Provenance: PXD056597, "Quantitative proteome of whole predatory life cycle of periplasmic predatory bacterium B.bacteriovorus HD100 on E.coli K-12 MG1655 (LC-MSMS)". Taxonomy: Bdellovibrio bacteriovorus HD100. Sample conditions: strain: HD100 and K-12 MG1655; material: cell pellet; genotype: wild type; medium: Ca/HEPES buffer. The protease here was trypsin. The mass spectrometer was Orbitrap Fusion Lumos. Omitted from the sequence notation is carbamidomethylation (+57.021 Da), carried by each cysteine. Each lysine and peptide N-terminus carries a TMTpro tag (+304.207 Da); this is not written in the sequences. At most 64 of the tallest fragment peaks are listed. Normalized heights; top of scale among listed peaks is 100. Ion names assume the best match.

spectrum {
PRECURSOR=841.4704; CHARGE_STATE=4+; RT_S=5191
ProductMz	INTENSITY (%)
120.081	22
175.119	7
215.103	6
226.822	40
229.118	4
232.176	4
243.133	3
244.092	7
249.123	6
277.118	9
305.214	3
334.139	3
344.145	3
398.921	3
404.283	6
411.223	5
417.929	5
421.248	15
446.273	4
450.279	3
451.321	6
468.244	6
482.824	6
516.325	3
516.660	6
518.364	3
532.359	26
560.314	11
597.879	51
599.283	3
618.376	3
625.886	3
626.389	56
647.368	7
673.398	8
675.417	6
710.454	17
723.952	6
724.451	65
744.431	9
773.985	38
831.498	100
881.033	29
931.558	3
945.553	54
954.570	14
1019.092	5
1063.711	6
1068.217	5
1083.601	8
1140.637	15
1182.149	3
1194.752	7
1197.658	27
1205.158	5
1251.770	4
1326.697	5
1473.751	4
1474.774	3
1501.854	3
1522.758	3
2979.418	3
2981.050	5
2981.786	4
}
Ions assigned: 175.119 is y1 +R, 446.273 is y4 +SAL, 560.314 is y5 +N, 673.398 is y6 +I, 744.431 is y7 +A, 421.248 is y8++ +P, 954.570 is y9 +L, 1140.637 is y11 +GE, 1197.658 is y12 +G, 1326.697 is y13 +E, 404.283 is b1 +V, 482.824 is b3++ +KQ, 1063.711 is b4 +V, 532.359 is b4++, 1194.752 is b5 +M, 597.879 is b5++, 1251.770 is b6 +G, 626.389 is b6++, 724.451 is b8++ +PV, 773.985 is b9++ +V, 831.498 is b10++ +D, 881.033 is b11++ +V, 945.553 is b12++ +E, 1019.092 is b13++ +F, 1205.158 is b17++, 215.103 is int(VD), 229.118 is int(VE), 243.133 is int(EL), 244.092 is int(EGG), 249.123 is int(EF-CO), 277.118 is int(EF), 334.139 is int(FEG), 344.145 is int(DVE), 411.223 is int(PVVD), 120.081 is immonium F, 305.214 is whole tag
Leading candidate: VKQVMGPVVDVEFEGGELPAINSALR
Est. probability: 0.99
Formula: C138[13C]14H250N34[15N]4O44S
Calculated monoisotopic mass: 3361.8565 Da
Cleavages seen: 20 of 25
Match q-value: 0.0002
Protein: ATP synthase subunit beta (atpD, Q6MGM7)
Residues: 6-31
Order not shown by the fragments: K2-Q3, P7-V8, G16-E17, S23-L25